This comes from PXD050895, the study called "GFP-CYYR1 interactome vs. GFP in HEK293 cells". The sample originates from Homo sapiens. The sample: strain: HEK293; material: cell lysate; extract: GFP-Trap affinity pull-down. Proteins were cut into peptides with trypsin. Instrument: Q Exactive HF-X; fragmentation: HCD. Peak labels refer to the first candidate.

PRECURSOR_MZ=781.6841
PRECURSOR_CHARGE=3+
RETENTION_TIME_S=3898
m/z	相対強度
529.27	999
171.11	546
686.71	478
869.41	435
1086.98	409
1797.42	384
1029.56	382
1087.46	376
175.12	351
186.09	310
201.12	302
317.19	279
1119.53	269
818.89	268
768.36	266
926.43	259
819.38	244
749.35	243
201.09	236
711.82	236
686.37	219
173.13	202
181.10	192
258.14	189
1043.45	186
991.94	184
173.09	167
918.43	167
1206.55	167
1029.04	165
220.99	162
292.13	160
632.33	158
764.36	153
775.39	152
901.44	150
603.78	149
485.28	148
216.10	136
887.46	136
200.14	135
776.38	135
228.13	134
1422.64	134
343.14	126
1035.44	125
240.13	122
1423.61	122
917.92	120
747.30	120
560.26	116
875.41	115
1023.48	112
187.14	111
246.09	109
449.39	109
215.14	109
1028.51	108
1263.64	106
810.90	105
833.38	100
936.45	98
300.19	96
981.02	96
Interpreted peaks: 175.12: y1, 317.19: y3, 529.27: y5, 747.30: y7, 875.41: y8, 1119.53: y10, 560.26: y10++, 1206.55: y11, 603.78: y11++, 1422.64: y13, 711.82: y13++, 768.36: y14++, 818.89: y15++, 869.41: y16++, 926.43: y17++, 991.94: y18++, 1043.45: y19++, 1086.98: y20++, 171.11: b2, 258.14: b3, 917.92: y17-NH3++, 240.13: b3-H2O, 343.14: b4-H2O, 173.13: int(IS-CO), 187.14: int(TL-CO), 201.12: int(IS), 215.14: int(TL), 216.10: int(NT), 246.09: int(MN)
Match: GISCMNTTLSESPFKCDPDAAR - 0.99
Modifications: none
Molecular formula: C96H155N27O35S3
Precursor mass error: -1.5 ppm
Cleavages seen: 15 of 21
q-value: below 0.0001
Protein: Inorganic pyrophosphatase (PPA1, Q15181)
Protein's organism: Homo sapiens
Observed mass: 2342.030 Da
Residues the ladder does not order: G1-I2, S10-E11, P13-F14, C16-D17, P18-D19